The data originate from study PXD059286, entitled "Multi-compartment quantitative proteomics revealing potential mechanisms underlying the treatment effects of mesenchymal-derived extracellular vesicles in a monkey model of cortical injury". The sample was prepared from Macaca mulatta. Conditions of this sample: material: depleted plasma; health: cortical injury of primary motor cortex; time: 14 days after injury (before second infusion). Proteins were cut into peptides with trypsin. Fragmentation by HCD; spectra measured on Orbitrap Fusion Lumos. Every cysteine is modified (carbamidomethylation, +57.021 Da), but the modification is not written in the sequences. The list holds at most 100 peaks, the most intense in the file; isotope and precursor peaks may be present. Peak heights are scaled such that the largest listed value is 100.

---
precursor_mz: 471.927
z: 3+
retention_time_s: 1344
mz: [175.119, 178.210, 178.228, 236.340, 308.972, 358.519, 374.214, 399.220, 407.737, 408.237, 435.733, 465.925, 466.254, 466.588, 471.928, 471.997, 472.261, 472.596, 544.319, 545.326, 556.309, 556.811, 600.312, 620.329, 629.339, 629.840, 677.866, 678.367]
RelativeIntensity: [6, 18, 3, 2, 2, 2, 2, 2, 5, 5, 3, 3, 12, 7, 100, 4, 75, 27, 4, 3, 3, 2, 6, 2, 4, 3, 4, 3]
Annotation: y1 175.119 | y3 374.214 | y7-NH3^2 399.220 | y7^2 407.737 | y7^2 isotope 408.237 | b7^2 435.733 | p-H2O^3 465.925 | p-NH3^3 466.254 | p-NH3^3 isotope 466.588 | p^3 471.928 | p^3 isotope 472.261 | p^3 2nd isotope 472.596 | y5 544.319 | y5 isotope 545.326 | b10^2 556.309 | b10^2 isotope 556.811 | b5 600.312 | b11^2 620.329 | y11^2 629.339 | y11^2 isotope 629.840
Rank 1: RLSNENRGIAQR
How sure: very high, 99%
Share of listed intensity explained: 88% | Bond coverage: 6 of 11 | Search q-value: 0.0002